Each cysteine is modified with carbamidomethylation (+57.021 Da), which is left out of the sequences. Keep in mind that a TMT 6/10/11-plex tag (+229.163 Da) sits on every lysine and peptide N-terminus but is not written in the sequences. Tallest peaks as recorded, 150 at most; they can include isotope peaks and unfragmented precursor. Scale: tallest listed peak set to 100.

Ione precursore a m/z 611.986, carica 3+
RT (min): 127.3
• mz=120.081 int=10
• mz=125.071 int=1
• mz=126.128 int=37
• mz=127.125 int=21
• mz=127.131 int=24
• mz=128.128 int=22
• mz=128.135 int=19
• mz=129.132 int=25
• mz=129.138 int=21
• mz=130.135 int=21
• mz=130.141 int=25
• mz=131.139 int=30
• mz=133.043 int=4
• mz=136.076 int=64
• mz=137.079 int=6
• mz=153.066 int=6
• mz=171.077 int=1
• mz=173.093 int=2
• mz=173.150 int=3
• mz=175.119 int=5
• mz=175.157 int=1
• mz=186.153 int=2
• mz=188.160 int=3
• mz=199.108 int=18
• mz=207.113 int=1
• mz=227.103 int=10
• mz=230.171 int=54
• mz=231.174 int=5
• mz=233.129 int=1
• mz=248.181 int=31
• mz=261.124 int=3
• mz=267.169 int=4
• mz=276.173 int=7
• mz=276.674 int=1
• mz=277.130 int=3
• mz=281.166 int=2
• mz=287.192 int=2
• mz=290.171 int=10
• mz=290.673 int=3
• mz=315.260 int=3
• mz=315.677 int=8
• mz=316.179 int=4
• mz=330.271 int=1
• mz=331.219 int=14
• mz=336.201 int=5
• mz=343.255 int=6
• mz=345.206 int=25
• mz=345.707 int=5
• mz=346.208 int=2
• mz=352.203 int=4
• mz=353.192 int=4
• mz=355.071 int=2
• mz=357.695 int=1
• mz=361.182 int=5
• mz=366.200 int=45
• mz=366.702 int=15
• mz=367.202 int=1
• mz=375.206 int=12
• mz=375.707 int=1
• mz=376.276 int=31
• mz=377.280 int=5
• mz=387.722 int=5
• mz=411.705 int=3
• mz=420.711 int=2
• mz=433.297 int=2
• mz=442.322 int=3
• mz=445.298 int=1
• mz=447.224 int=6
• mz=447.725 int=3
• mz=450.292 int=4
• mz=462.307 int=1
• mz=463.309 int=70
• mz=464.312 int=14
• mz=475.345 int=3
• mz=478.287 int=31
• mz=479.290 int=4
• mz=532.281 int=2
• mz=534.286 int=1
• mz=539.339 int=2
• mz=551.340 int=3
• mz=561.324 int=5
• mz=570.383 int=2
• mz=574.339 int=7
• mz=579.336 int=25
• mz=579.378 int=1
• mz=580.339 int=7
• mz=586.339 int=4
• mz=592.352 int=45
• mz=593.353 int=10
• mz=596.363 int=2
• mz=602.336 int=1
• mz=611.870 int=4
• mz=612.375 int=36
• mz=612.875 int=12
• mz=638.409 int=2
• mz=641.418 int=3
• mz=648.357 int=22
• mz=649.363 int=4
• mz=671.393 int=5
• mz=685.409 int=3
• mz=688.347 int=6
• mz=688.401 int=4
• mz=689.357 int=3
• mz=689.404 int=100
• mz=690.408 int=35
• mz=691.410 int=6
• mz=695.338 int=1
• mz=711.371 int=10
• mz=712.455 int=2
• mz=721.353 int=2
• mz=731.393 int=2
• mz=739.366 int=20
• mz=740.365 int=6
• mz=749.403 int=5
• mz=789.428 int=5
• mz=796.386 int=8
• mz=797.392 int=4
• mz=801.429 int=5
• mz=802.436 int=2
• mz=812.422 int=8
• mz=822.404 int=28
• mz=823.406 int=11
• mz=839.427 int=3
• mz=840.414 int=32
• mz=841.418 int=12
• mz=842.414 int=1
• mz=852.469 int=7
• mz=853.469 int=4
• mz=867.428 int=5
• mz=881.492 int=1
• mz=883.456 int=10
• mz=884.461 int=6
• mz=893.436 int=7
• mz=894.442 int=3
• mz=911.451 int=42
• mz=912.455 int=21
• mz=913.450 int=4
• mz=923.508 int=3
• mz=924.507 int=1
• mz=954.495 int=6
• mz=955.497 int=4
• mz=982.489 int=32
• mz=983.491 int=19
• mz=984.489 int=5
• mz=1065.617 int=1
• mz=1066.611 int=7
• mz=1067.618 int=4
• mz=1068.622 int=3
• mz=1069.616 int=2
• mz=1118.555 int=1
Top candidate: TFTCTAAYPESK
Probability correct: 0.99
Matched intensity: 75%
Cleavages seen: 11 of 11
Protein match: Immunoglobulin heavy constant alpha 1 (IGHA1, P01876)
Protein positions: 201-212
Residues whose order the peaks leave open: none
Ion assignments: 689.404 [y_4+], 463.309 [y_2+], 136.076 [immonium Y], 230.171 [whole tag], 592.352 [y_3+], 911.451 [b_6+], 126.128 [reporter], 690.408 [y_4+ 13C], 982.489 [b_7+], 840.414 [b_5+], 478.287 [b_2+], 376.276 [y_1+], 131.139 [reporter], 822.404 [b_5-H2O+], 129.132 [reporter], 579.336 [b_3+], 345.206 [y_4++], 130.141 [reporter], 127.131 [reporter], 128.128 [reporter], 130.135 [reporter], 912.455 [b_6+ 13C], 127.125 [reporter], 129.138 [reporter], 739.366 [b_4+], 983.491 [b_7+ 13C], 128.135 [reporter], 199.108 [int. PE-CO], 464.312 [y_2+ 13C], 331.219 [b_1+], 841.418 [b_5+ 13C], 823.406 [b_5-H2O+ 13C], 883.456 [a_6+], 593.353 [y_3+ 13C], 227.103 [int. PE], 711.371 [a_4+], 120.081 [immonium F], 812.422 [a_5+], 580.339 [b_3+ 13C], 574.339 [y_3-H2O+], 893.436 [b_6-H2O+], 852.469 [y_5+], 740.365 [b_4+ 13C], 691.410 [y_4+ 13C2], 954.495 [a_7+], 884.461 [a_6+ 13C], 137.079 [immonium Y 13C], 336.201 [y_4-H2O++], 561.324 [b_3-H2O+], 345.707 [y_4++ 13C], 984.489 [b_7+ 13C2], 377.280 [y_1+ 13C], 671.393 [y_4-H2O+], 231.174 [whole tag 13C], 450.292 [a_2+], 853.469 [y_5+ 13C], 955.497 [a_7+ 13C], 479.290 [b_2+ 13C], 913.450 [b_6+ 13C2], 133.043 [immonium C(cam)], 894.442 [b_6-H2O+ 13C], 923.508 [y_6+], 551.340 [a_3+], 261.124 [int. YP], 173.093 [int. TA], 721.353 [b_4-H2O+], 346.208 [y_4++ 13C2], 842.414 [b_5+ 13C2], 445.298 [y_2-H2O+], 233.129 [int. YP-CO], 924.507 [y_6+ 13C]

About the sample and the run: Organism of origin: Homo sapiens. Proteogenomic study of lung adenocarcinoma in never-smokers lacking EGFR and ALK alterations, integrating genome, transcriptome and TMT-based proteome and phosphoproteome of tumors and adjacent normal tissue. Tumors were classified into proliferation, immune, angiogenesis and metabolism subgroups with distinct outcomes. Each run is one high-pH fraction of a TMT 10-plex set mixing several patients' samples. Experimental condition: material: lung tissue; clinical group: never-smoker lung adenocarcinoma without EGFR or ALK alteration; extract: tryptic peptides, high-pH reversed-phase fraction, global proteome; fraction: 24. The protein sample was treated with trypsin for digestion. Peptides were fragmented with HCD and the spectra were recorded on Q Exactive.